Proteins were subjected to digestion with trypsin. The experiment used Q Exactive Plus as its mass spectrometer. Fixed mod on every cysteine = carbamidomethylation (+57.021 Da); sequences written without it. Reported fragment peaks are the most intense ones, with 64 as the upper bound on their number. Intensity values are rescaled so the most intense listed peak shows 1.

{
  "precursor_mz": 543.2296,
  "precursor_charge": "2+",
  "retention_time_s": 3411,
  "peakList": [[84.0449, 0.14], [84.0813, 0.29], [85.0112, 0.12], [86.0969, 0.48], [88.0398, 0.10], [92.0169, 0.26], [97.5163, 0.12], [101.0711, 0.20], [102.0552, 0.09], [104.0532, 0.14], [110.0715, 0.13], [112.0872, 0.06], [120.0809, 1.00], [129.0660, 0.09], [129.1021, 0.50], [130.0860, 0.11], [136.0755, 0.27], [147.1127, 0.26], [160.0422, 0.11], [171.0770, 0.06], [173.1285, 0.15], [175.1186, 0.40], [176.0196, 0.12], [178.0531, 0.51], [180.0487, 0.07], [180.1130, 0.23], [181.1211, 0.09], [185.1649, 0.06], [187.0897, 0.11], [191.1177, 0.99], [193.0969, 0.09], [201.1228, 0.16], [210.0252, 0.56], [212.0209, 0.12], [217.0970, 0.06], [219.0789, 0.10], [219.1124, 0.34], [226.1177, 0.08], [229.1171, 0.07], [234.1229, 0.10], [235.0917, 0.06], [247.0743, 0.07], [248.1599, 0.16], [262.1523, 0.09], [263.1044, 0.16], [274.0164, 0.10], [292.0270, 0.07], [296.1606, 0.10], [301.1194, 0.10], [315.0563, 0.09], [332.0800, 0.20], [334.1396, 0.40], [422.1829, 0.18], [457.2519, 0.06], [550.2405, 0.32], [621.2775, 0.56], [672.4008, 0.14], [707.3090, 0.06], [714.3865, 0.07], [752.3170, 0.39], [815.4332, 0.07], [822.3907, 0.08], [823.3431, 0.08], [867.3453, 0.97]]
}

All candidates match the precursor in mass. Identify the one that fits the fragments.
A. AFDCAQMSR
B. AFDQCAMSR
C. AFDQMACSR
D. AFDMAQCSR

Option D: AFDMAQCSR.

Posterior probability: 99%
Peak labels:
m/z 120.0809: imm. F
m/z 191.1177: a2
m/z 867.3453: y7
m/z 621.2775: y5
m/z 175.1186: y1
m/z 334.1396: b3
m/z 752.3170: y6
m/z 219.1124: b2
m/z 550.2405: y4
m/z 101.0711: imm. Q
m/z 422.1829: y3
m/z 263.1044: int(FD)
m/z 84.0449: imm. Q-NH3
m/z 104.0532: imm. M
m/z 88.0398: imm. D
m/z 219.0789: int(DM-CO)
m/z 262.1523: y2
m/z 247.0743: int(DM)
m/z 112.0872: imm. R-NH3